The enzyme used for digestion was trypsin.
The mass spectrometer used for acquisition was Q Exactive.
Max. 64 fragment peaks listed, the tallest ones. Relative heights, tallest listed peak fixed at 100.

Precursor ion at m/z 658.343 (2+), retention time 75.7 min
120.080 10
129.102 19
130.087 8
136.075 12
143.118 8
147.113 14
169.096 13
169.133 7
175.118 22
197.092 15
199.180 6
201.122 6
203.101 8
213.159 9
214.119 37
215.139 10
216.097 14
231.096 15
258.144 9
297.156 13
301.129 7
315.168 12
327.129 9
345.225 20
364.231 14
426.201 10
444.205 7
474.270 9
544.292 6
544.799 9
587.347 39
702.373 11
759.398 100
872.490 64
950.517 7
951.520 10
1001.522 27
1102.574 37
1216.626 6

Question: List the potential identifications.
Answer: VNTEIGDLEGLR
Match confidence: 99%

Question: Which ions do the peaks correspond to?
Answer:
m/z 175.118: y1+ +R
m/z 345.225: y3+ +GL
m/z 474.270: y4+ +E
m/z 587.347: y5+ +L
m/z 702.373: y6+ +D
m/z 759.398: y7+ +G
m/z 872.490: y8+ +I
m/z 1001.522: y9+ +E
m/z 1102.574: y10+ +T
m/z 1216.626: y11+ +N
m/z 214.119: b2+ +VN
m/z 315.168: b3+ +T
m/z 444.205: b4+ +E
m/z 197.092: b2-NH3+
m/z 297.156: b3-H2O+
m/z 426.201: b4-H2O+
m/z 203.101: internal-TE-CO
m/z 216.097: internal-NT
m/z 231.096: internal-TE

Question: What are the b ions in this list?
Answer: b2, b3 and b4.

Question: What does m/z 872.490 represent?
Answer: The annotation at m/z 872.490 is y8+, which stands for the last 8 residues (IGDLEGLR), charge 1+.